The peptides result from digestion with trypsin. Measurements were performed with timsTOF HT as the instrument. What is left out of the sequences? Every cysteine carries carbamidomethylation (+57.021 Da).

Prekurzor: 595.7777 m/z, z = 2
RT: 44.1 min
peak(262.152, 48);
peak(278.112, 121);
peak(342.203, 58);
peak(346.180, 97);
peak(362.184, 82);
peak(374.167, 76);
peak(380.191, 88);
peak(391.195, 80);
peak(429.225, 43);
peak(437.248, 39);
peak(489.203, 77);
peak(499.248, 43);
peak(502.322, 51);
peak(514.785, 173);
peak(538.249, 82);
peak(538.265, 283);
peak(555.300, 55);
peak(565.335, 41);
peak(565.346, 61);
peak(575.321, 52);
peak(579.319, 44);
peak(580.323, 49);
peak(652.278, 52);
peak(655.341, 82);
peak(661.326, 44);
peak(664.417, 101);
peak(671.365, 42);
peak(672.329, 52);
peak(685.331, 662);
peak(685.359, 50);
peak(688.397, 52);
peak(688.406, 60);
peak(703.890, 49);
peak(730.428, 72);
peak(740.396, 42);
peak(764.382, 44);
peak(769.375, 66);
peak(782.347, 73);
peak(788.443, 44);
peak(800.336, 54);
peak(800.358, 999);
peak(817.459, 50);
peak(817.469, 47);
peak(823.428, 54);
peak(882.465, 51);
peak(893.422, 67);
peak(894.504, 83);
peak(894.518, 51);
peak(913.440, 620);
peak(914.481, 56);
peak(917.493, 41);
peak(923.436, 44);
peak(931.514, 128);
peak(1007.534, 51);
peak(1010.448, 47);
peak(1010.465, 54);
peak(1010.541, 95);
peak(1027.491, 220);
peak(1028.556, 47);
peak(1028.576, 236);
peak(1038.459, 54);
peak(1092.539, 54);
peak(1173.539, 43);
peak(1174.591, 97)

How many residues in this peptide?
A total of 9 residues.

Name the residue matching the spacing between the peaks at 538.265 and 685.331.
The spacing of 147.066 matches phenylalanine (F), whose residue mass is 147.068.

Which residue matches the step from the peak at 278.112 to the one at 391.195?
Between the peaks lies a gap of 113.083, matching leucine or isoleucine (L/I), for which the residue mass is 113.084.

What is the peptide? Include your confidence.
YNIN(deam)FFESR (0.99)

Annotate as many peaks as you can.
  262.152 y2
  538.265 y4
  685.331 y5
  913.440 y7
  1027.491 y8
  278.112 b2
  391.195 b3
  800.358 b6
  1010.465 y8-NH3
  374.167 b3-NH3
  489.203 b4-NH3
  782.347 b6-H2O

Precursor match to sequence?
Against the calculated m/z of 595.7775, the error is +0.4 ppm.

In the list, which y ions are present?
y2, y4, y5, y7 and y8.